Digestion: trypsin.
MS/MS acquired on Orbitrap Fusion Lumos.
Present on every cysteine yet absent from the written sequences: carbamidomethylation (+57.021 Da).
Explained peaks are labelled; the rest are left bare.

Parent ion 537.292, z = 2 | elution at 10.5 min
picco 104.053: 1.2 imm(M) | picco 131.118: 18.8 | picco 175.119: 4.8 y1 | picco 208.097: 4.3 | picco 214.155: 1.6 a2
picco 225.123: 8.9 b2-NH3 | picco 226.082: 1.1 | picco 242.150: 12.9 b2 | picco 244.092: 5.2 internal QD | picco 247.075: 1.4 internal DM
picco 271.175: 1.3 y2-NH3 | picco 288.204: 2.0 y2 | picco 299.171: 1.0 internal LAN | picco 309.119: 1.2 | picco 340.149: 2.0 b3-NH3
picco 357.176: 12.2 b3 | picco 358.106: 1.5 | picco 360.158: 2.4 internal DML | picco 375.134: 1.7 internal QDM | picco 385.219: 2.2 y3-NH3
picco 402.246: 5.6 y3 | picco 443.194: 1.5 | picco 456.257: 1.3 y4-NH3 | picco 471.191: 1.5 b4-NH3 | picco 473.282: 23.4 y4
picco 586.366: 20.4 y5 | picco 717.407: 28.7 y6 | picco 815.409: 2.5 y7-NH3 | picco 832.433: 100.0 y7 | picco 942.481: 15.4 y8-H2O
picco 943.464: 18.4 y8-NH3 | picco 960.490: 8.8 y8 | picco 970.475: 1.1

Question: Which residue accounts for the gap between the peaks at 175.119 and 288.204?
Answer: Spacing 113.085 -> leucine or isoleucine (L/I), residue mass 113.084.

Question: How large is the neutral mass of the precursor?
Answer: 1072.569 Da, which is the difference m/z − 1.00728 multiplied by 2.

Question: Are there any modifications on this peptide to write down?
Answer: No, there is none to report.

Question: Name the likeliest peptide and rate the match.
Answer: LQDMLANLR
Confidence in the match: near certain